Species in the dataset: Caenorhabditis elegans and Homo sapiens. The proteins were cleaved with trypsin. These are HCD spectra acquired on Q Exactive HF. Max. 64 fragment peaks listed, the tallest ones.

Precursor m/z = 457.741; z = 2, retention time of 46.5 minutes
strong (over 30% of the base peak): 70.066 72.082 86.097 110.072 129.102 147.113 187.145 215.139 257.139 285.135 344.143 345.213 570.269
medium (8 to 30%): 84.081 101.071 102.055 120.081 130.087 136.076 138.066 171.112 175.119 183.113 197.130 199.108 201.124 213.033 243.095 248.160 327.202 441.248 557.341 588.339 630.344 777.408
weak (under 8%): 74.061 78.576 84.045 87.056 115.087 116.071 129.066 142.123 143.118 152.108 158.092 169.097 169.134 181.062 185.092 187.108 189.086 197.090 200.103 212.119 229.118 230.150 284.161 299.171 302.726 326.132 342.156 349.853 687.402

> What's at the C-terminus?
Residue: lysine (K).

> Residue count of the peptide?
It contains 8 residues.

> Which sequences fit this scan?
HFGLDPTK [99%]

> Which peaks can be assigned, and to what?
70.066: imm(P), 74.061: imm(T), 84.081: imm(K-NH3), 86.097: imm(L/I), 110.072: imm(H), 120.081: imm(F), 129.102: y1-H2O, 130.087: y1-NH3, 143.118: internal GL-CO, 147.113: y1, 171.112: internal GL, 199.108: internal PT, 201.124: internal LD-CO, 229.118: internal LD, 230.150: y2-H2O, 248.160: y2, 257.139: a2, 285.135: b2, 327.202: y3-H2O, 342.156: b3, 345.213: y3, 570.269: b5, 630.344: y6, 777.408: y7

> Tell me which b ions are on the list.
b2, b3 and b5.